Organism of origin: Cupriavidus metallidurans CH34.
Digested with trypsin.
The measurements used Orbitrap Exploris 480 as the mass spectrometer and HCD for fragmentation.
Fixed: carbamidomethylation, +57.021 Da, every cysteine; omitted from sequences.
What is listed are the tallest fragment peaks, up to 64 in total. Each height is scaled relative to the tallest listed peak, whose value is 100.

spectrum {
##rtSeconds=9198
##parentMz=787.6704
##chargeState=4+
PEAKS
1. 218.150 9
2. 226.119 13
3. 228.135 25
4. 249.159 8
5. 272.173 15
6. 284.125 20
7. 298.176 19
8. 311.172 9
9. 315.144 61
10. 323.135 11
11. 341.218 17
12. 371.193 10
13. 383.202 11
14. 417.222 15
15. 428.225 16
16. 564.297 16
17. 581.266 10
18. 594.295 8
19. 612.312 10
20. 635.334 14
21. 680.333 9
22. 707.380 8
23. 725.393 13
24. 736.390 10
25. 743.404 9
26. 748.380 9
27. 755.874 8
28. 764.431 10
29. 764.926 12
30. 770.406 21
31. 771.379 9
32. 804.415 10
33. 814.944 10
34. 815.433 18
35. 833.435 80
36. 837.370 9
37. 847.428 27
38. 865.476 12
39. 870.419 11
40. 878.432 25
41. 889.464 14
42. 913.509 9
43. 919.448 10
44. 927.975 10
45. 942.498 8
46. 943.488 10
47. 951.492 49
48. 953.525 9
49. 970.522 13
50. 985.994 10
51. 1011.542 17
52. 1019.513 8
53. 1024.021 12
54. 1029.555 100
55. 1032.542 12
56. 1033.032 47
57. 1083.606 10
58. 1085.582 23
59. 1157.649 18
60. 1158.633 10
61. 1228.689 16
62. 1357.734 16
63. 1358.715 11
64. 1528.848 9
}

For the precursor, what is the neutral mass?
Applying (m/z − 1.00728) × 4 yields 3146.652 Da.

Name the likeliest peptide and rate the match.
GAWLTTLLNIYGDTTGLEAKPVPTAGSTTAK (confidence 99%)

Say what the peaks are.
y11+	1029.555
y9+	833.435
b3+	315.144
y20++	951.492
y21++	1033.032
internal LN	228.135
internal VPT	298.176
y12+	1157.649
y9-H2O+	815.433
internal LLN	341.218
y11-H2O+	1011.542
y13+	1228.689
y6+	564.297
b4+	428.225
y14+	1357.734
y9++	417.222
y7+	635.334
b7-H2O+	725.393
b9+	970.522
y21-H2O++	1024.021
y18++	865.476
y16++ 13C	764.926
y17++	814.944
b10+	1083.606
b6-H2O+	612.312
y16++	764.431
y8+	736.390
internal GLEA	371.193
y2+	218.150
b9-NH3+	953.525
b7+	743.404
y20-H2O++	942.498